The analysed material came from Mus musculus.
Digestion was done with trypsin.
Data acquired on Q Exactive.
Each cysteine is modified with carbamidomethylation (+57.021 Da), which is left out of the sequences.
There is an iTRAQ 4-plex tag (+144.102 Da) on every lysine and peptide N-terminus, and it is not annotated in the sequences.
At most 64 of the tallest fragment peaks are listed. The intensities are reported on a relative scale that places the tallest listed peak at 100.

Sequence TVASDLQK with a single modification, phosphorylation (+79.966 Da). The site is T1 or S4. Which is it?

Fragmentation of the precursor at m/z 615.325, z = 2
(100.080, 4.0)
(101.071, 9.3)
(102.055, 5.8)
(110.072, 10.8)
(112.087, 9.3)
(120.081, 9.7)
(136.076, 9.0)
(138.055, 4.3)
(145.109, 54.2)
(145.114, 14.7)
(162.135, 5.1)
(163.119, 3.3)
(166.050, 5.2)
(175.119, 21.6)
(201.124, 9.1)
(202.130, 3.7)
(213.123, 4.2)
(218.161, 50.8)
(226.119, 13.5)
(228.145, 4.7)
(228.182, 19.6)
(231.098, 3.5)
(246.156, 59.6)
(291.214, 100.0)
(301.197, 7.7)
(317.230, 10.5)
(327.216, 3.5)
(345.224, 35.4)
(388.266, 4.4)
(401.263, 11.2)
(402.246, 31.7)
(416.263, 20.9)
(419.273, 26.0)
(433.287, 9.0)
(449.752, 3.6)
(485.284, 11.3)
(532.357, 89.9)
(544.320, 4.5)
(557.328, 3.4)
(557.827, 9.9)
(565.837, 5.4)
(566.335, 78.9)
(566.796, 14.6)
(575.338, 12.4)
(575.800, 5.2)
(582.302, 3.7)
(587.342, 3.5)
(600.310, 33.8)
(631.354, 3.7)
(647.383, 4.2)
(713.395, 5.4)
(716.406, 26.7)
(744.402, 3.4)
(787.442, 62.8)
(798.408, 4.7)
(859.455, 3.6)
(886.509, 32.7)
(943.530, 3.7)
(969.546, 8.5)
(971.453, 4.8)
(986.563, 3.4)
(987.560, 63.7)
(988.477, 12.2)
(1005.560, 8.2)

The site turns out to be S4: TVAS[Phospho]DLQK. The observation of b(1) at 246.156, b(2) at 345.224 and b(3) at 416.263 is consistent with S4 and inconsistent with T1.

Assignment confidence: high
Explained peaks:
  291.214 y(1)
  419.273 y(2)
  532.357 y(3)
  647.383 y(4)
  246.156 b(1)
  345.224 b(2)
  416.263 b(3)
  401.263 y(2)-H2O
  402.246 y(2)-NH3
  716.406 y(5)-H3PO4
  787.442 y(6)-H3PO4
  886.509 y(7)-H3PO4
  327.216 b(2)-H2O
  485.284 b(4)-H3PO4
  600.310 b(5)-H3PO4
  713.395 b(6)-H3PO4
  218.161 a(1)
  317.230 a(2)
  388.266 a(3)
  566.335 prec-H3PO4²⁺
  101.071 imm. Q
  145.109 tag ion